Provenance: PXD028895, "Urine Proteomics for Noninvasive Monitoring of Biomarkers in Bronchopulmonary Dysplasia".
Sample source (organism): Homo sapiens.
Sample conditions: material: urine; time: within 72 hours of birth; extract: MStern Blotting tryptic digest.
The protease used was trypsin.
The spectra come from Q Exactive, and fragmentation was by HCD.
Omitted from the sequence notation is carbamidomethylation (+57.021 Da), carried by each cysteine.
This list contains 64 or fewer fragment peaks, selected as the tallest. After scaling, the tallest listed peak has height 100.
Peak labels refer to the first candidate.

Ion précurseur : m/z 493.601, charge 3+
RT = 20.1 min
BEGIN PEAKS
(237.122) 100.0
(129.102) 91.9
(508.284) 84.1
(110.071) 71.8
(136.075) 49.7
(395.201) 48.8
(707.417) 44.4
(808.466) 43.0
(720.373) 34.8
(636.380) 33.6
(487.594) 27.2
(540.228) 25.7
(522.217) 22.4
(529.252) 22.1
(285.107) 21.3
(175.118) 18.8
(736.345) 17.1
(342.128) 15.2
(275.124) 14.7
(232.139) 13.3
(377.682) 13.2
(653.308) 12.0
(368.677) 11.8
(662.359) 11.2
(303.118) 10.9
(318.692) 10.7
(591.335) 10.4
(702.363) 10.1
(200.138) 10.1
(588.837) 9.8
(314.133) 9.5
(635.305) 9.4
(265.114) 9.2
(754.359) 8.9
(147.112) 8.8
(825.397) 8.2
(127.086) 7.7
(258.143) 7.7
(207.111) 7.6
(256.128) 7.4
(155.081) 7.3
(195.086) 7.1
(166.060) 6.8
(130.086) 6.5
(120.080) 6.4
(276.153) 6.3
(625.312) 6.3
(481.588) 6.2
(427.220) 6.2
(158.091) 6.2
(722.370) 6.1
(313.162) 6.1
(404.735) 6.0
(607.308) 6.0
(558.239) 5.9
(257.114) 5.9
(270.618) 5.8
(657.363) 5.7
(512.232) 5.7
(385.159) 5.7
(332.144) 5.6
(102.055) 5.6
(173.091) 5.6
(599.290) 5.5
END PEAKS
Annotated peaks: y1 (175.118); y2 (232.139); y3 (395.201); y4 (508.284); y5 (636.380); y5++ (318.692); y6 (707.417); y7 (808.466); y7++ (404.735); y11++ (588.837); y12++ (657.363); b1 (166.060); b2 (303.118); b5 (558.239); y1-NH3 (158.091); b2-H2O (285.107); b3-H2O (342.128); b5-H2O (540.228); b5-H2O++ (270.618); b6-H2O (653.308); b7-H2O (754.359); b7-H2O++ (377.682); b8-H2O (825.397); a2 (275.124); a3 (332.144); precursor-H2O+++ (487.594); internal GP-CO (127.086); internal GP (155.081); internal TA (173.091); internal HG (195.086); internal AK (200.138); internal GPT (256.128); imm(H) (110.071); imm(Y) (136.075)
Interpretation: (+27.99)-HHGPTITAKLYGR
Confidence: 80%
Runners-up: HHGPT(+27.99)ITAKLYGR 5%; anything else 15%
The peaks do not settle the modification site.
Protein's organism: Homo sapiens